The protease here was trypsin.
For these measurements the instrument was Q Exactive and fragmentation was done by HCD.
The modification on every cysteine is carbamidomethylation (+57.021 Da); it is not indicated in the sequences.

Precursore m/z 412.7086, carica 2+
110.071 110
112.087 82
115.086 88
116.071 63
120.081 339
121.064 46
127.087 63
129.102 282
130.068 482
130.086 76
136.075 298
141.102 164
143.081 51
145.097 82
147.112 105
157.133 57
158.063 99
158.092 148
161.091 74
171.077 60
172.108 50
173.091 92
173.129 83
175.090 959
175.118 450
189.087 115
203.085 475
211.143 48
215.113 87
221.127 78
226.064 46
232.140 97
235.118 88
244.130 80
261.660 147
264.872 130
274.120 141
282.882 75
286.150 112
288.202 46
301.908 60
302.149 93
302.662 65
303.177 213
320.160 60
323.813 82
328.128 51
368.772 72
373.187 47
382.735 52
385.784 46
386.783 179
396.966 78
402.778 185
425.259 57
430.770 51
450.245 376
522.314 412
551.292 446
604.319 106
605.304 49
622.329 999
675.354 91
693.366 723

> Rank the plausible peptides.
MAATFAGR, 99%

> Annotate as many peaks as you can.
| m/z | ion |
|---|---|
| 112.087 | imm(R-NH3) |
| 115.086 | int AA-CO |
| 120.081 | imm(F) |
| 143.081 | int AA |
| 145.097 | int AT-CO |
| 158.092 | y1-NH3 |
| 173.091 | int AT |
| 175.090 | a2 |
| 175.118 | y1 |
| 203.085 | b2 |
| 215.113 | y2-NH3 |
| 232.140 | y2 |
| 244.130 | int AAT |
| 274.120 | b3 |
| 286.150 | y3-NH3 |
| 302.149 | int ATF-H2O |
| 302.662 | y6-H2O^2 |
| 303.177 | y3 |
| 320.160 | int ATF |
| 450.245 | y4 |
| 551.292 | y5 |
| 604.319 | y6-H2O |
| 605.304 | y6-NH3 |
| 622.329 | y6 |
| 675.354 | y7-H2O |
| 693.366 | y7 |

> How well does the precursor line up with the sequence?
Taking 412.7078 as the calculated m/z, the error equals +1.9 ppm.

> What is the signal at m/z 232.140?
That peak, m/z 232.140, is y2: the last 2 residues (GR), charge 1+.

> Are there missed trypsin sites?
None.